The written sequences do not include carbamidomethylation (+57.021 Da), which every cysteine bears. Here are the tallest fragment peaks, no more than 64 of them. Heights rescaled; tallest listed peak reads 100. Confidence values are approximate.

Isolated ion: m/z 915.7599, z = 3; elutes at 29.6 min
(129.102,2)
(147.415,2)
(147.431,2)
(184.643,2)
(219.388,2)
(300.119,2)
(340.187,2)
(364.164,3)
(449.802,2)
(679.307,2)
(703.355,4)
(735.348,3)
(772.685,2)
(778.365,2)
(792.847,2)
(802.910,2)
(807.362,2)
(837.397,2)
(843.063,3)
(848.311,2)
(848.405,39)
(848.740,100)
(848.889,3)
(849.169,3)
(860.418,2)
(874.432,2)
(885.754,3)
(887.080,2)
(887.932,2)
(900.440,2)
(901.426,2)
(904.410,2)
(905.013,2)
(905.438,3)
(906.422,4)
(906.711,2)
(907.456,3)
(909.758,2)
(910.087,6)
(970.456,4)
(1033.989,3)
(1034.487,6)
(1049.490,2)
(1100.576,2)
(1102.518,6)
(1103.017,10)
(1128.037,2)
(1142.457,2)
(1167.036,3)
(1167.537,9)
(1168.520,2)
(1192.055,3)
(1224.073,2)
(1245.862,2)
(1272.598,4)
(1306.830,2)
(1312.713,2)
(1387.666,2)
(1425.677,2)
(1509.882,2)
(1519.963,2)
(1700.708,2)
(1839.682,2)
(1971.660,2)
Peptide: SDPIEHQEILSRPTPYECTQCGK (prob. 0.90)
Modified residues: only the fixed ones; Molecular formula: C115H181N33O41S2; Order taken from the database: S1-D2, L10-R12, P13-T14, P15-Q20, C21-K23
Marked peaks: 848.740 (y21^3+ iso1), 848.405 (y21^3+), 1103.017 (y18^2+ iso1), 910.087 (prec-NH3^3+), 1102.518 (y18^2+), 1034.487 (y17^2+ iso1), 703.355 (b12^2+), 1033.989 (y17^2+), 1167.036 (y19^2+), 364.164 (y3), 905.438 (y15^2+), 848.889 (y14^2+), 300.119 (b3), 909.758 (prec-H2O^3+), 807.362 (b7), 1049.490 (b9), 129.102 (y1-H2O), 679.307 (b6), 1142.457 (y9)

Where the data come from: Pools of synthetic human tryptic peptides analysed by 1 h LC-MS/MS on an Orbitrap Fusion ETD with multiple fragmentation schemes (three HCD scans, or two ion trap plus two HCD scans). Sample conditions: run type: standard. Fragmentation was done with HCD. The sample consists of synthetic peptides.